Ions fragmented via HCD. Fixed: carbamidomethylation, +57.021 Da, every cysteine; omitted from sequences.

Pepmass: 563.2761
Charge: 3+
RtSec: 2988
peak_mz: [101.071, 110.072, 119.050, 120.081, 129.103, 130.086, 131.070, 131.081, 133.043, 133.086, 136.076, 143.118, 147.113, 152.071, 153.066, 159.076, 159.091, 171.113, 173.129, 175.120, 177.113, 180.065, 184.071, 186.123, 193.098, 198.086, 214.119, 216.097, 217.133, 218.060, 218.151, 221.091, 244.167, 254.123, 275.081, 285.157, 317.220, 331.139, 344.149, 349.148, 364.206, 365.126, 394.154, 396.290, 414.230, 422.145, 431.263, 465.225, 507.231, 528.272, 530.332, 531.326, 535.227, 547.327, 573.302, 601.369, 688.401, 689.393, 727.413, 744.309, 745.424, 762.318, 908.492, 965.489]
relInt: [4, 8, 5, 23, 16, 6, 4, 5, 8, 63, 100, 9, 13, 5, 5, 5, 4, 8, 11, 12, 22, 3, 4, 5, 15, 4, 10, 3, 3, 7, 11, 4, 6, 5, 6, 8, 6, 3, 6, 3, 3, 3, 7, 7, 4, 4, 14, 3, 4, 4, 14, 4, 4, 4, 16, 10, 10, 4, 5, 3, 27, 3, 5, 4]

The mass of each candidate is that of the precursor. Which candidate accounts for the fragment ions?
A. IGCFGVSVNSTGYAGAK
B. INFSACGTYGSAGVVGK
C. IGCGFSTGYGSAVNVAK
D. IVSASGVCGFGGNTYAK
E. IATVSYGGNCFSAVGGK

C fits best. Compare the matched b and y ions: 5 for A, 2 for B, 10 for C, 2 for D and 3 for E.

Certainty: confident, 99%
Identified fragments: y1 +K 147.113 | y2 +A 218.151 | y3 +V 317.220 | y4 +N 431.263 | y5 +V 530.332 | y6 +A 601.369 | y7 +S 688.401 | y8 +G 745.424 | y9 +Y 908.492 | b2 +IG 171.113 | y1-H2O 129.103 | y1-NH3 130.086 | y8-H2O 727.413 | y8-H2O++ 364.206 | a2 143.118 | TG-CO internal 131.081 | TG internal 159.076 | VN-CO internal 186.123 | GY-CO internal 193.098 | GSA-H2O internal 198.086 | VN internal 214.119 | GSA internal 216.097 | GC internal 218.060 | GY internal 221.091 | GCG internal 275.081 | AVN internal 285.157 | CGF internal 365.126 | Imm-F 120.081 | Imm-C(cam) 133.043 | Imm-Y 136.076